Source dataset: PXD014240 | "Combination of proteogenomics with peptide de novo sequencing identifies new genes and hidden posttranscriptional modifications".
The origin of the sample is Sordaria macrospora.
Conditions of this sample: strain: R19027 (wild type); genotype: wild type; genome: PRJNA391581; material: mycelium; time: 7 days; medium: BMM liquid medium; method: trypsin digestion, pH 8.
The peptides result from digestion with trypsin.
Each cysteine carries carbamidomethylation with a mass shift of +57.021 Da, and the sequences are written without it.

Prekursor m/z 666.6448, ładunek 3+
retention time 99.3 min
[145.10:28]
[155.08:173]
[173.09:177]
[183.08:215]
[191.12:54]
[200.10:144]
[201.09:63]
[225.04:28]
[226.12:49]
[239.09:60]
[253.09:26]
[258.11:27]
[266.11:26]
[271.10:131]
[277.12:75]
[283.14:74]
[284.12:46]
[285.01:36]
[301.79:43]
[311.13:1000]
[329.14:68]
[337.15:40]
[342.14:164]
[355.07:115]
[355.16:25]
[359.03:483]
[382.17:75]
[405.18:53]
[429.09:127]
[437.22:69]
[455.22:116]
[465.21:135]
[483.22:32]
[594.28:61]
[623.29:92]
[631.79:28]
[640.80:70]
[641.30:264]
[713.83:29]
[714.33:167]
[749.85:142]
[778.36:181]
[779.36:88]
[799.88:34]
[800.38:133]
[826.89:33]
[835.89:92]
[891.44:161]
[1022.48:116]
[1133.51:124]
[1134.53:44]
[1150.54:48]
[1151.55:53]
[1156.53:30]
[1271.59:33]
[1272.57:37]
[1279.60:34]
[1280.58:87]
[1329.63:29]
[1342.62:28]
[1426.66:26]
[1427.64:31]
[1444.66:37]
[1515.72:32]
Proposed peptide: EAQATAFEQMLHWLADH, firm, 99%
Modified residues: none
Elemental formula: C89H128N24O27S
Mass error: +1.2 ppm
Matched intensity: 56%
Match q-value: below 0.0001
Protein: Dienelactone hydrolase domain-containing protein (SMACR_06577, A0A8S8ZXI1)
Taxon: Sordaria macrospora
Stretches of unproven order: E1-A2, T5-A6, F7-E8, D16-H17
Peak identities:
- 311.13: b3-18
- 641.30: y5
- 183.08: b2-18
- 778.36: y6
- 173.09: a2
- 342.14: y3
- 891.44: y7
- 200.10: int AQ
- 271.10: y2
- 1133.51: y9-17
- 455.22: y4
- 1022.48: y8
- 623.29: y5-18
- 382.17: b4-18
- 277.12: int FE
- 329.14: b3
- 201.09: b2
- 1151.55: y9+i
- 405.18: int FEQ
- 1150.54: y9
- 799.88: y13^2
- 483.22: b5-18
- 713.83: y11^2
- 631.79: y10-17^2
- 258.11: int EQ
- 1426.66: y11
- 253.09: y2-18